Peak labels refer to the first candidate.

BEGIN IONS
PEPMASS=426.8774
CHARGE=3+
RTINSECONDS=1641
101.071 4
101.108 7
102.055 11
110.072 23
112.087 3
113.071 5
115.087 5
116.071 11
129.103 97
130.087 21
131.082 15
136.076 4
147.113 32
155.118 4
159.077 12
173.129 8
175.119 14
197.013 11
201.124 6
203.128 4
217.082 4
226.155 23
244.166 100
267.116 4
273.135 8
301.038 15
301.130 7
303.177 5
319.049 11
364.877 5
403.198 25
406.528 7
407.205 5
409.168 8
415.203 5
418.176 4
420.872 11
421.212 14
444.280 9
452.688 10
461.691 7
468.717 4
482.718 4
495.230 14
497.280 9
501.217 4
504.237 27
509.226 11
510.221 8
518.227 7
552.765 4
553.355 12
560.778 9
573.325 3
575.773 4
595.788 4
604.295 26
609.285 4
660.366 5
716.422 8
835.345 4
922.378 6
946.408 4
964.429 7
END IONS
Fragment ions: 147.113 y1+, 244.166 y2+, 575.773 y9++, 922.378 b7+, 461.691 b7++, 518.227 b8++, 129.103 y1-H2O+, 130.087 y1-NH3+, 226.155 y2-H2O+, 452.688 b7-H2O++, 509.226 b8-H2O++, 101.071 a1+, 420.872 precursor-H2O+++, 101.108 K immonium, 112.087 R-NH3 immonium
Ranked matches: {"QQQEKARLPK and an iron(III) ion in place of three protons (+52.911 Da), position not fixed by the fragments": "less likely, 25%", "TDVYTEQPTPK": "less likely, 10%"}
Different peptides fit this precursor.

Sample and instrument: Organisms in this study: Homo sapiens and Mus musculus. The protease here was trypsin. MS/MS acquired on Q Exactive.